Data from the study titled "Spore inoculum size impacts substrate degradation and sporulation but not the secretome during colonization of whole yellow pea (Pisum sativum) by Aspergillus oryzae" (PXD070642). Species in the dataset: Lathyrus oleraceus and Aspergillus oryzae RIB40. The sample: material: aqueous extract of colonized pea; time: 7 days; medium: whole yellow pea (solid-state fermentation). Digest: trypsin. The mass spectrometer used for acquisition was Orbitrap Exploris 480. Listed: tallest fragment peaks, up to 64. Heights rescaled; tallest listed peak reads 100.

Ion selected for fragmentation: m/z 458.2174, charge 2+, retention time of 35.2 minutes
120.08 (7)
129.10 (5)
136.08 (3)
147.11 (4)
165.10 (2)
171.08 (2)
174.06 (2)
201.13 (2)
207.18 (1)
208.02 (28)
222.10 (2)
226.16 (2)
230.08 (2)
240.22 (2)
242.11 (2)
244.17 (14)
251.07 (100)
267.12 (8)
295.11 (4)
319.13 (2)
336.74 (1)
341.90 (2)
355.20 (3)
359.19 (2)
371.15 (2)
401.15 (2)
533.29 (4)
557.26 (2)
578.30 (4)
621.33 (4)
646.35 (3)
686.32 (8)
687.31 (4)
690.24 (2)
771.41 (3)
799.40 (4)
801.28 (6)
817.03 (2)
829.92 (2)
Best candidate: MYVYDPK (0.95)
Monoisotopic mass: 914.4208 Da
Precursor mass error: -0.6 ppm
Cleavages seen: 4 of 6
Source protein: Mannosyl-oligosaccharide alpha-1,2-mannosidase 1B (mns1B, Q2ULB2)
Protein positions: 276-282
Species: Aspergillus oryzae
Precursor neutral mass: 914.420 Da
Residues whose order the peaks leave open: M1-Y2, V3-Y4
Peak assignments: 147.11 = y1+, 244.17 = y2+, 359.19 = y3+, 621.33 = y5+, 295.11 = b2+, 129.10 = y1-H2O+, 226.16 = y2-H2O+, 267.12 = a2+, 136.08 = imm. Y